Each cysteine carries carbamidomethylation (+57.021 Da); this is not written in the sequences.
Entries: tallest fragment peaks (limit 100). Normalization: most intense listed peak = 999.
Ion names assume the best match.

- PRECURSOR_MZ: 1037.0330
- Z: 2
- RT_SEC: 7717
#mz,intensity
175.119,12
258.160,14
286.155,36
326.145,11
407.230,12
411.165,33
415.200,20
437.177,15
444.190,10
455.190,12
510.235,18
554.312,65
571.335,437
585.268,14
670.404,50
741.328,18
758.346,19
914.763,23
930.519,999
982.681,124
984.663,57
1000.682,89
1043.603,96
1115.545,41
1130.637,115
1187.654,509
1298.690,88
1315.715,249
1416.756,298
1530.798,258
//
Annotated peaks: 175.119 -> y(1); 571.335 -> y(4); 670.404 -> y(5); 930.519 -> y(7); 1043.603 -> y(8); 1130.637 -> y(9); 1187.654 -> y(10); 1315.715 -> y(11); 1416.756 -> y(12); 1530.798 -> y(13); 286.155 -> b(2); 415.200 -> b(3); 758.346 -> b(6); 554.312 -> y(4)-17; 1298.690 -> y(11)-17; 741.328 -> b(6)-17; 258.160 -> a(2); 444.190 -> internal WEQ
First choice: VWEQNTQGSIPYVPWLR (99%)
Elemental formula: C97H141N25O26
Calculated mass: 2072.0480 Da
Protein: Betaine lipid synthase (BTA1, Q6DN05)
Species: Chlamydomonas reinhardtii
Measured neutral mass: 2072.051 Da
Residues whose order the peaks leave open: V1-W2, P11-Y12, P14-L16

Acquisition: Sample: Chlamydomonas reinhardtii. Digestion was done with trypsin. Tandem mass spectra were obtained on Q Exactive HF.